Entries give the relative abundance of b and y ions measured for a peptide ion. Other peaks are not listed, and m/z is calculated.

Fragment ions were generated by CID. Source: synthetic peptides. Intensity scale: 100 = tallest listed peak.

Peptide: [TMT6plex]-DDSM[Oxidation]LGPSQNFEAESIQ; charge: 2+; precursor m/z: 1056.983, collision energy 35
345.197 5 b1
347.193 5 y3
460.224 6 b2
476.235 3 y4
547.272 12 y5
676.315 6 y6
694.292 39 b4
807.376 100 b5
823.383 9 y7
864.397 75 b6
937.426 14 y8
961.450 11 b7
1065.485 3 y9
1176.540 52 b9
1249.570 33 y11
1290.583 28 b10
1306.591 52 y12
1419.675 17 y13
1437.652 28 b11
1566.710 28 y14
1637.731 14 b13
1653.742 2 y15
1766.774 30 b14
1768.769 3 y16
1853.806 9 b15
1966.890 3 b16

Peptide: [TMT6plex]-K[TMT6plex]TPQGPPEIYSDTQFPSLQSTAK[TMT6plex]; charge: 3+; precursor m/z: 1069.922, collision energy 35
376.276 12 y1
447.313 11 y2
457.297 2 b4 2+
485.808 10 b5 2+
530.814 24 y8 2+
534.334 5 b6 2+
548.361 12 y3
582.861 2 b7 2+
587.428 14 b1
604.348 8 y9 2+
635.393 35 y4
647.382 20 b8 2+
668.377 1 y10 2+
688.476 18 b2
703.924 69 b9 2+
718.901 1 y11 2+
763.451 33 y5
776.414 2 y12 2+
785.529 40 b3
819.930 11 y13 2+
828.972 27 b11 2+
876.535 11 y6
886.485 72 b12 2+
913.587 28 b4
937.009 22 b13 2+
963.567 18 y7
970.609 33 b5
1001.038 100 b14 2+
1022.525 4 y16 2+
1074.573 9 b15 2+
1119.578 19 y18 2+
1123.099 3 b16 2+
1148.089 6 y19 2+
1166.615 8 b17 2+
1207.688 66 y9
1223.157 21 b18 2+
1260.645 13 y21 2+
1287.186 28 b19 2+
1293.757 10 b8
1311.168 7 y22 2+
1330.702 7 b20 2+
1335.747 11 y10
1381.226 7 b21 2+
1406.841 11 b9
1416.745 11 b22 2+
1436.795 30 y11
1551.822 10 y12
1569.904 10 b10
1638.854 15 y13
1656.936 2 b11
1771.963 4 b12
1801.917 8 y14
1873.011 6 b13
1915.001 3 y15

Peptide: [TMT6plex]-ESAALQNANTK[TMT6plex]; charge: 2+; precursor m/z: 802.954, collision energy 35
359.213 31 b1
376.276 47 y1
446.245 37 b2
452.756 2 y6 2+
477.323 39 y2
509.298 1 y7 2+
517.282 51 b3
544.817 3 y8 2+
588.319 100 b4
591.366 40 y3
623.851 6 y10 2+
662.403 48 y4
701.403 96 b5
776.446 94 y5
829.462 61 b6
904.505 79 y6
943.505 37 b7
1014.542 38 b8
1017.589 73 y7
1088.626 56 y8
1128.585 25 b9
1159.663 22 y9
1229.632 22 b10
1246.695 57 y10

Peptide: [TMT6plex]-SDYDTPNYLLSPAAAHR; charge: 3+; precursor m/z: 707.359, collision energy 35
312.178 16 y2
355.191 11 y7 2+
383.215 7 y3
411.733 7 y8 2+
432.229 9 b2
454.252 9 y4
468.275 4 y9 2+
525.289 11 y5
549.806 4 y10 2+
595.292 9 b3
606.828 31 y11 2+
622.342 100 y6
655.354 22 y12 2+
710.319 4 b4
763.392 4 y14 2+
811.367 49 b5
822.458 67 y8
844.923 9 y15 2+
902.437 2 y16 2+
908.420 2 b6
935.542 18 y9
973.478 13 b16 2+
1022.463 33 b7
1098.605 2 y10
1185.526 20 b8
1298.610 9 b9
1411.694 2 b10
1498.726 2 b11

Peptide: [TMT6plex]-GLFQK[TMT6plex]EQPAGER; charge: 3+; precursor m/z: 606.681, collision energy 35
175.119 4 y1
287.192 3 b1
361.183 2 y3
400.276 8 b2
432.220 2 y4
516.834 16 b5 2+
529.273 20 y5
547.344 7 b3
572.320 6 y8 2+
581.355 46 b6 2+
636.349 4 y9 2+
645.385 89 b7 2+
657.331 20 y6
675.403 5 b4
693.911 4 b8 2+
709.883 12 y10 2+
729.429 27 b9 2+
757.940 18 b10 2+
766.425 7 y11 2+
786.374 6 y7
822.461 100 b11 2+
1289.762 1 b7

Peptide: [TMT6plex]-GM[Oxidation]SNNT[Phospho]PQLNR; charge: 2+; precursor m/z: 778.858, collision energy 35
289.162 2 y2
402.246 4 y3
521.259 1 b3
627.357 100 y5
635.302 2 b4
749.345 11 b5
922.414 1 y7
930.359 5 b6
1155.470 2 b8
1268.554 2 b9
1382.597 2 b10

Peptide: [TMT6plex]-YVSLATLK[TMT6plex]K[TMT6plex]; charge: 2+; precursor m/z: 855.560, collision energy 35
376.276 49 y1
393.234 49 b1
474.336 4 y4 2+
492.302 54 b2
509.855 2 y5 2+
566.397 3 y6 2+
579.334 48 b3
609.913 27 y7 2+
659.447 19 y8 2+
667.926 48 b8 2+
692.418 42 b4
733.534 69 y2
763.455 49 b5
864.503 27 b6
947.665 75 y4
977.587 11 b7
1018.703 71 y5
1131.786 27 y6
1218.819 100 y7
1317.887 49 y8
1334.845 55 b8

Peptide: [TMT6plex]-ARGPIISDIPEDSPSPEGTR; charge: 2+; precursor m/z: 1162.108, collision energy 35
333.188 1 y3
457.308 2 b2
559.283 2 y5
646.315 2 y6
743.368 3 y7
800.378 4 y15 2+
830.400 93 y8
924.583 1 b7
945.427 6 y9
1039.610 77 b8
1074.470 2 y10
1152.694 7 b9
1171.523 5 y11
1284.607 59 y12
1378.789 7 b11
1493.816 100 b12
1580.848 2 b13
1599.750 1 y15
1764.933 2 b15
1809.886 1 y17
1866.908 4 y18
1991.028 6 b17

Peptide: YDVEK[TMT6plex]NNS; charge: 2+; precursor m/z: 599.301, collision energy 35
220.093 8 y2
279.098 17 b2
334.136 13 y3
378.166 18 b3
410.722 7 y5 2+
432.737 7 b5 2+
460.256 44 y6 2+
489.758 25 b6 2+
507.209 29 b4
517.769 21 y7 2+
546.780 100 b7 2+
691.394 47 y4
820.436 60 y5
864.466 66 b5
919.505 15 y6
978.509 33 b6
1034.532 1 y7

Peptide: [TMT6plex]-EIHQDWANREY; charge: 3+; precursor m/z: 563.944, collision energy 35
182.081 1 y1
291.138 20 y4 2+
305.182 17 b3 2+
359.213 21 b1
369.211 35 b4 2+
419.696 1 y6 2+
426.724 100 b5 2+
467.225 6 y3
472.297 25 b2
519.764 15 b6 2+
541.239 13 y8 2+
555.282 8 b7 2+
581.268 27 y4
609.356 62 b3
612.304 4 b8 2+
652.305 34 y5
666.310 13 y10 2+
690.354 3 b9 2+
737.414 3 b4
754.876 13 b10 2+
838.384 46 y6
852.441 3 b5
953.411 28 y7
1081.470 7 y8

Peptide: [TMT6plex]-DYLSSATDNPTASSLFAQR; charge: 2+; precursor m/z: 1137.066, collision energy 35
345.197 12 b1
374.215 3 y3
490.762 2 y9 2+
508.260 14 b2
521.283 3 y4
539.288 2 y10 2+
621.345 15 b3
634.367 3 y5
704.347 2 y13 2+
708.377 11 b4
721.399 5 y6
783.381 2 y15 2+
795.409 11 b5
808.431 8 y7
866.446 15 b6
879.468 11 y8
964.971 2 y18 2+
967.493 10 b7
980.516 7 y9
1077.569 35 y10
1082.520 100 b8
1191.612 89 y11
1196.563 30 b9
1293.616 4 b10
1306.639 8 y12
1394.664 5 b11
1407.686 16 y13
1465.701 6 b12
1478.723 6 y14
1552.733 2 b13
1565.755 15 y15
1639.765 2 b14
1652.787 19 y16
1765.871 4 y17
1928.935 7 y18
1970.954 3 b17

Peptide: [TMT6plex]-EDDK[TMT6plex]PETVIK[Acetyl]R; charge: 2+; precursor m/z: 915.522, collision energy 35
345.224 4 y2
359.213 7 b1
458.309 2 y3
474.240 18 b2
522.292 1 b5 2+
557.377 1 y4
586.814 1 b6 2+
589.267 36 b3
621.393 85 y8 2+
658.425 11 y5
678.906 33 y9 2+
686.872 2 b8 2+
736.420 14 y10 2+
743.414 17 b9 2+
787.467 5 y6
828.466 15 b10 2+
884.520 100 y7
946.525 7 b4
1043.577 2 b5
1172.620 7 b6
1241.778 30 y8
1273.668 1 b7
1356.805 8 y9
1372.736 2 b8
1471.832 3 y10
1485.820 2 b9
1655.926 4 b10

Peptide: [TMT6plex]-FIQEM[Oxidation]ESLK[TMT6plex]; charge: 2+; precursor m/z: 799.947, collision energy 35
376.276 89 y1
377.239 87 b1
489.360 32 y2
490.323 92 b2
491.260 24 y6 2+
576.392 98 y3
611.831 3 y8 2+
618.381 61 b3
705.434 33 y4
747.424 100 b4
852.470 32 y5
894.459 8 b5
981.512 23 y6
1023.502 39 b6
1109.571 42 y7
1110.534 34 b7
1222.655 23 y8
1223.618 44 b8

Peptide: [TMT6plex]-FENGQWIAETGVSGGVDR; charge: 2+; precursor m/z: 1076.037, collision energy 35
377.239 16 b1
446.236 4 y4
503.257 9 y5
506.281 32 b2
590.289 22 y6
620.324 25 b3
677.346 19 b4
689.358 6 y7
746.379 30 y8
805.404 79 b5
847.427 92 y9
976.469 38 y10
991.484 81 b6
1047.506 100 y11
1104.568 74 b7
1160.591 54 y12
1175.605 45 b8
1304.647 56 b9
1346.670 55 y13
1405.695 14 b10
1462.716 11 b11
1474.729 9 y14
1531.750 27 y15
1561.785 21 b12
1645.793 32 y16
1648.817 7 b13
1705.838 2 b14
1762.860 2 b15
1774.835 19 y17
1861.928 2 b16
1976.955 38 b17